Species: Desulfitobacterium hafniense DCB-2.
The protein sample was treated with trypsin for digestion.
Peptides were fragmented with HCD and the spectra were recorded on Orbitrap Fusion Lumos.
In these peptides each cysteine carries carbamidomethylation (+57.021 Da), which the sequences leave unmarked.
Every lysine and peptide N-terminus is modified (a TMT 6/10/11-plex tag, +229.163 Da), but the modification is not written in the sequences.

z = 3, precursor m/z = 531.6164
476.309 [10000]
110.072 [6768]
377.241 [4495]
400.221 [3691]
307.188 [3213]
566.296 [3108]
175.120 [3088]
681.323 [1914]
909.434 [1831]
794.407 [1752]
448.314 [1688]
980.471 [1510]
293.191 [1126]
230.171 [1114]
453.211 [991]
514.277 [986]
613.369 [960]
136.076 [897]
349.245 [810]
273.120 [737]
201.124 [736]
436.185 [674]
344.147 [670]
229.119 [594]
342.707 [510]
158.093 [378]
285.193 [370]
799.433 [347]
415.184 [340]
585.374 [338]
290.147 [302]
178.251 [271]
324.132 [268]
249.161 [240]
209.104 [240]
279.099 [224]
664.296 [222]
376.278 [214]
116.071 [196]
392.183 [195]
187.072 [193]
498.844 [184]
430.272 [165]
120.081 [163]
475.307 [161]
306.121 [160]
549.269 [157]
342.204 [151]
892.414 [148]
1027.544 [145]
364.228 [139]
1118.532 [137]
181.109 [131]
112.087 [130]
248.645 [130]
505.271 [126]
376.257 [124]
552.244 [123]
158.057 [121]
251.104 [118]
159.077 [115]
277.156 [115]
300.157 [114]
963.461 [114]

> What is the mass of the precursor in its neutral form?
With 1.00728 as the proton mass, (m/z − 1.00728) × 3 = 1591.827 Da.

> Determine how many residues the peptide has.
The peptide has 11 residues.

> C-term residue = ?
Arginine, symbol R.

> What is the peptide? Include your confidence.
FVHADLDLYDR, 0.99

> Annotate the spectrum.
* 175.120 = y1
* 290.147 = y2
* 453.211 = y3
* 566.296 = y4
* 681.323 = y5
* 794.407 = y6
* 909.434 = y7
* 980.471 = y8
* 377.241 = b1
* 476.309 = b2
* 613.369 = b3
* 307.188 = b3^2
* 342.707 = b4^2
* 799.433 = b5
* 400.221 = b5^2
* 1027.544 = b7
* 514.277 = b7^2
* 158.093 = y1-NH3
* 273.120 = y2-NH3
* 436.185 = y3-NH3
* 549.269 = y4-NH3
* 664.296 = y5-NH3
* 892.414 = y7-NH3
* 505.271 = b7-H2O^2
* 349.245 = a1
* 448.314 = a2
* 585.374 = a3
* 159.077 = int AD-CO
* 181.109 = int HA-CO
* 187.072 = int AD
* 201.124 = int DL-CO
* 209.104 = int HA
* 229.119 = int DL
* 249.161 = int LY-CO
* 251.104 = int YD-CO
* 277.156 = int LY
* 279.099 = int YD
* 300.157 = int ADL
* 324.132 = int HAD
* 342.204 = int LDL
* 344.147 = int DLD
* 392.183 = int DLY
* 415.184 = int ADLD
* 110.072 = imm. H
* 112.087 = imm. R-NH3
* 120.081 = imm. F
* 136.076 = imm. Y
* 230.171 = whole tag